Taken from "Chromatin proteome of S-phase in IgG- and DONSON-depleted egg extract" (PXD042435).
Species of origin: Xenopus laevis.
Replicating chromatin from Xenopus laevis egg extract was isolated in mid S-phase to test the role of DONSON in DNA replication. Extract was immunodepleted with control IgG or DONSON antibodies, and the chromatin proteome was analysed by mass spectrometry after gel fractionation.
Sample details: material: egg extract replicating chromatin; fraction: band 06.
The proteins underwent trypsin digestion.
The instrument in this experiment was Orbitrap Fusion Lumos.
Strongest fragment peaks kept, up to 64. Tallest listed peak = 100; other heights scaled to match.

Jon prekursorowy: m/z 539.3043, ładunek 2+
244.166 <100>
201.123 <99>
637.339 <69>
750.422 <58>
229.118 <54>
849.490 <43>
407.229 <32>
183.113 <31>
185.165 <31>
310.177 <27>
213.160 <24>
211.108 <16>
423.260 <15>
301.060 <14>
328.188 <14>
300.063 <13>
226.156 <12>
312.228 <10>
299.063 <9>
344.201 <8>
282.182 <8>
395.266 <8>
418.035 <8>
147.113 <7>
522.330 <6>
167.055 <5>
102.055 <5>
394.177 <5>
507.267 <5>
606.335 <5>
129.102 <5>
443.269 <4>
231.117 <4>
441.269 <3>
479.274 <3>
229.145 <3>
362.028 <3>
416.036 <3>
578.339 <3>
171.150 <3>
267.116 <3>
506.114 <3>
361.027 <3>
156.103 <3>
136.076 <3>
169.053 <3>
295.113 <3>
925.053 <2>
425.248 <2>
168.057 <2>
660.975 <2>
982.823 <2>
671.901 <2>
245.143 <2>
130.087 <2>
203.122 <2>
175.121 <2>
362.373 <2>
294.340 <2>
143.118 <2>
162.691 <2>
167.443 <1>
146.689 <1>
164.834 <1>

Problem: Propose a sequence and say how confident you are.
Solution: EVVLVMYPK (99%)

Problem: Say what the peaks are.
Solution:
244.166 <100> y2
201.123 <99> a2
637.339 <69> y5
750.422 <58> y6
229.118 <54> b2
849.490 <43> y7
407.229 <32> y3
183.113 <31> n/a
185.165 <31> internal VL-28
310.177 <27> b3-18
213.160 <24> internal VL
211.108 <16> b2-18
423.260 <15> b4-18
301.060 <14> n/a
328.188 <14> b3
300.063 <13> n/a
226.156 <12> y2-18
312.228 <10> internal VVL
299.063 <9> n/a
344.201 <8> internal LVM
282.182 <8> n/a
395.266 <8> n/a
418.035 <8> n/a
147.113 <7> y1
522.330 <6> b5-18
167.055 <5> n/a
102.055 <5> a1
394.177 <5> internal VMY
507.267 <5> internal LVMY
606.335 <5> n/a
129.102 <5> y1-18
443.269 <4> internal VLVM
231.117 <4> internal VM
441.269 <3> b4
479.274 <3> n/a
229.145 <3> n/a
362.028 <3> n/a
416.036 <3> n/a
578.339 <3> n/a
171.150 <3> n/a
267.116 <3> internal MY-28
506.114 <3> n/a
361.027 <3> n/a
156.103 <3> n/a
136.076 <3> immonium Y
169.053 <3> n/a
295.113 <3> internal MY
925.053 <2> n/a
425.248 <2> y7^2+
168.057 <2> n/a
660.975 <2> n/a
982.823 <2> n/a
671.901 <2> n/a
245.143 <2> n/a
130.087 <2> y1-17
203.122 <2> internal VM-28
175.121 <2> n/a
362.373 <2> n/a
294.340 <2> n/a
143.118 <2> n/a
162.691 <2> n/a
167.443 <1> n/a
146.689 <1> n/a
164.834 <1> n/a

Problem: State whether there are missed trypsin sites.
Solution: Zero.

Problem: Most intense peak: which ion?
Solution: It is y2 at m/z 244.166: the last 2 residues (PK), charge 1+.

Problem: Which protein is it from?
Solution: DNA replication licensing factor mcm2 (mcm2, P55861), residues 250 to 258 (shared; other genes: 1).